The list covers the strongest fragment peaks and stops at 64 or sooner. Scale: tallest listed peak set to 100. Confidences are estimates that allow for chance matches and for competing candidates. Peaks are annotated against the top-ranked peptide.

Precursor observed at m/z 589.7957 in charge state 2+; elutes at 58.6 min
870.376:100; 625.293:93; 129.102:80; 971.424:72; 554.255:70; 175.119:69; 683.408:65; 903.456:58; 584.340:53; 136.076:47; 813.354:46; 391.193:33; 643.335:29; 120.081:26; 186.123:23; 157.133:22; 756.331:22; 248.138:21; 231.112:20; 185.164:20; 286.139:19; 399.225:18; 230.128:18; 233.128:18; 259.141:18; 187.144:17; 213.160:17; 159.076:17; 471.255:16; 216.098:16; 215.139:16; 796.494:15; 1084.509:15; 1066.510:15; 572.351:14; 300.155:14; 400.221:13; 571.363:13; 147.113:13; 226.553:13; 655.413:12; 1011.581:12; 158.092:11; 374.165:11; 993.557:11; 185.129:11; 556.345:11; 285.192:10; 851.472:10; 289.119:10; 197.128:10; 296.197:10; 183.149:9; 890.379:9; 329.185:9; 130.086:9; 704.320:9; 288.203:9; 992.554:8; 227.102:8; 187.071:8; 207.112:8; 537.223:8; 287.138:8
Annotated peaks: y_1 (175.119), y_2 (288.203), y_5 (643.335), y_7 (903.456), y_1-NH3 (158.092), y_3-NH3 (400.221), a_2 (248.138), F immonium (120.081), Y immonium (136.076)
ID: QFPYPEEIR, 98%
Modified residues: none
Monoisotopic mass: 1177.5768 Da
Precursor mass error: +0.1 ppm
Taxon: Fervidobacterium pennivorans
Neutral mass: 1177.577 Da
Order taken from the database: Q1-F2, P3-Y4, P5-E7
Further peaks fit a co-eluting peptide: GKVDAIVLTGGMAYSER/3 at m/z 589.64, with b_2 (186.123), b_3 (285.192), y_3 (391.193), b_5 (471.255), y_4 (554.255), b_6 (584.340), y_5 (625.293), b_7 (683.408), y_6 (756.331), b_8 (796.494), y_7 (813.354), y_8 (870.376), y_9 (971.424), b_11 (1011.581), y_10 (1084.509)

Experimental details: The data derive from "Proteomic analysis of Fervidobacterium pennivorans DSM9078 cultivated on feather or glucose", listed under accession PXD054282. The biological source of the sample is Fervidobacterium pennivorans DSM 9078. The sample: strain: DSM 9078; genome: CP003260. Digested with trypsin. Acquired on Orbitrap Exploris 480.